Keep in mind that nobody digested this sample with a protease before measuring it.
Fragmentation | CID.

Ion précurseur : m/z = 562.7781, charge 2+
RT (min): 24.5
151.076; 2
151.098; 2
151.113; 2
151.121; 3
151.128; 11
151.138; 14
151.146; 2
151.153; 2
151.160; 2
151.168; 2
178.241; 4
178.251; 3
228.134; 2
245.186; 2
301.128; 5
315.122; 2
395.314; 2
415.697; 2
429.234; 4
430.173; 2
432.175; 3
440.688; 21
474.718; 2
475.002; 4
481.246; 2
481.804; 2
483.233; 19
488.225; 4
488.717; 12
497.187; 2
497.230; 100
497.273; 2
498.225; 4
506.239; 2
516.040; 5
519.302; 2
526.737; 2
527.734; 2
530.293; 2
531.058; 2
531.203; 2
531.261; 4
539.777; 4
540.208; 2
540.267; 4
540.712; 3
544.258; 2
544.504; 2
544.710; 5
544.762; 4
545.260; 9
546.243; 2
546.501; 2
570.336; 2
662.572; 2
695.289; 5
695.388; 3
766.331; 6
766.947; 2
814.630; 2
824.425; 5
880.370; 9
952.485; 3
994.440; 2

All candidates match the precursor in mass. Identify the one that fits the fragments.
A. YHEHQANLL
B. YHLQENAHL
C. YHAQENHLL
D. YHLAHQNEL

Which one? A, YHEHQANLL. Matched ions (b and y): 11 for A, 4 for B, 7 for C and 4 for D.

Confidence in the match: very high
Fragment matches: 228.134 [internal-NL] | 245.186 [y2+] | 301.128 [b2+] | 430.173 [b3+] | 432.175 [b7-NH3++] | 440.688 [b7++] | 481.246 [y8++] | 488.225 [b8-H2O++] | 488.717 [b8-NH3++] | 497.230 [b8++] | 695.289 [b5+] | 695.388 [y6+] | 766.331 [b6+] | 824.425 [y7+] | 880.370 [b7+]